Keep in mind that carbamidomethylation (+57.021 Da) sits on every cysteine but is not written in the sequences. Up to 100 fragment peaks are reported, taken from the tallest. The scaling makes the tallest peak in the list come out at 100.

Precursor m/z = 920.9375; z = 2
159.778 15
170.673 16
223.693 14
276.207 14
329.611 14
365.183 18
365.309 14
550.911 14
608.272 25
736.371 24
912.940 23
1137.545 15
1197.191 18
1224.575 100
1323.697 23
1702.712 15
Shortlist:
1. TSTNNVSSNSLKNESMK - fairly confident, 90%
Mods: none; Elemental formula: C72H125N23O31S; Monoisotopic mass: 1839.8633 Da; Measured neutral mass: 1839.860 Da; Order taken from the database: T1-V6, S8-L11, N13-E14, S15-K17
Interpreted peaks: {"y3": 365.183, "y5": 608.272, "y6": 736.371, "y10": 1137.545, "y11": 1224.575}

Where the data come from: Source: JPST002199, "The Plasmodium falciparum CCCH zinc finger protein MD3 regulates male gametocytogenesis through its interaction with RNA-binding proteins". BioID proximity labelling in gametocytes, streptavidin enrichment of biotinylated proteins, then LC-MS/MS proteomics. Sample conditions: organism: Plasmodium falciparum. Proteins were proteolysed with trypsin. Ion dissociation was performed by HCD.